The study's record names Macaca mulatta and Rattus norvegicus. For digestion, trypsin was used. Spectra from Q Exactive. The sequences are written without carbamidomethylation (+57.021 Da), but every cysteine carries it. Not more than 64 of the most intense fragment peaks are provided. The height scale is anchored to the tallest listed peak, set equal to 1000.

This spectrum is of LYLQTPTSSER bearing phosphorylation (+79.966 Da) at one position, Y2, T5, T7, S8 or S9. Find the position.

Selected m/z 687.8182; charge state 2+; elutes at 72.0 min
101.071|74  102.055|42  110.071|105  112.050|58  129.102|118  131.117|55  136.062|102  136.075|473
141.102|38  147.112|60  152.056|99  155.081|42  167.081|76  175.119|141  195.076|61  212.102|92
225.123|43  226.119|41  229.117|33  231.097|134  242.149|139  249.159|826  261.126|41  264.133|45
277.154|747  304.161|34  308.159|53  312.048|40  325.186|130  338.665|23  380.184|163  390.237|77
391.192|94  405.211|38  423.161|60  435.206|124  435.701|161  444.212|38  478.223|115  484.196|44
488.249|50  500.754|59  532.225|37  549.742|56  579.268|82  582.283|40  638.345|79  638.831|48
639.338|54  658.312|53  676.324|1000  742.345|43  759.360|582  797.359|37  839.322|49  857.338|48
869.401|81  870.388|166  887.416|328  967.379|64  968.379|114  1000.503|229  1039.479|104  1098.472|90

Modification at T5 explains y6 2+ at 338.665, y5 at 579.268 and y6 at 676.324; modification at T7 does not. The site that agrees with b2 at 277.154, b3 at 390.237 and y9 at 1098.472 is T5 and not Y2. The fragment evidence, y4 at 478.223, y5 at 579.268 and y6 at 676.324, agrees with T5 but not with S8. The modification is on T5: LYLQT[Phospho]PTSSER.

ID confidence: 0.99
Peak annotations: {"immonium Q": 101.071, "immonium E": 102.055, "immonium Y": 136.075, "y1": 175.119, "int LQ": 242.149, "a2": 249.159, "b2": 277.154, "y2": 304.161, "y6 2+": 338.665, "y7-H3PO4 2+": 380.184, "b3": 390.237, "y3": 391.192, "int YLQ": 405.211, "int LQT[Phospho]": 423.161, "y8-H3PO4 2+": 444.212, "y4": 478.223, "y8-H2O 2+": 484.196, "y9-H3PO4 2+": 500.754, "y9 2+": 549.742, "y5": 579.268, "y10-H3PO4 2+": 582.283, "precursor-H3PO4 2+": 638.831, "precursor-H3PO4 2+ 13C": 639.338, "y6-H2O": 658.312, "y6": 676.324, "y7-H3PO4": 759.360, "y7-H2O": 839.322, "y7": 857.338, "y8-H3PO4": 887.416, "y8-H2O": 967.379, "y9-H3PO4": 1000.503, "y9": 1098.472}